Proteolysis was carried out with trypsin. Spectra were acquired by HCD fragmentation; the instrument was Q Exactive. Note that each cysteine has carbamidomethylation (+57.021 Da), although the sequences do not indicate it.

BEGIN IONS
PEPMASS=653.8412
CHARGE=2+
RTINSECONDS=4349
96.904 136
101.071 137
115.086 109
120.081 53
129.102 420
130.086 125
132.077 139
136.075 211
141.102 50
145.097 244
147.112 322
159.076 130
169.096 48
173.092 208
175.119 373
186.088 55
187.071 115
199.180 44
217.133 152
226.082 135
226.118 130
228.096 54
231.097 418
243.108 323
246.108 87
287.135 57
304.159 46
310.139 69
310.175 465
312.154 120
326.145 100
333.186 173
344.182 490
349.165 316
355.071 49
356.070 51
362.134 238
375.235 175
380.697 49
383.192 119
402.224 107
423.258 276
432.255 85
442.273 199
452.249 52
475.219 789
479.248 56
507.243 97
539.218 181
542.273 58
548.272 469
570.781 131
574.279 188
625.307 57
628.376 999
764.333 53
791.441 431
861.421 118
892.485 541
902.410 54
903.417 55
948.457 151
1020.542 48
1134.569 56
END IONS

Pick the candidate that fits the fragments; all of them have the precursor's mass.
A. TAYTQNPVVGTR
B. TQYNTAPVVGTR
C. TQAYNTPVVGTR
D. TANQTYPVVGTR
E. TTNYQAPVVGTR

Option D. Matched ions (b and y): 6 for A, 4 for B, 4 for C, 9 for D and 4 for E.

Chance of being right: 99%
What each peak is: [(101.071, "Q immonium"), (136.075, "Y immonium"), (145.097, "a2"), (173.092, "b2"), (175.119, "y1"), (287.135, "b3"), (333.186, "y3"), (432.255, "y4"), (628.376, "y6"), (791.441, "y7"), (892.485, "y8"), (1020.542, "y9")]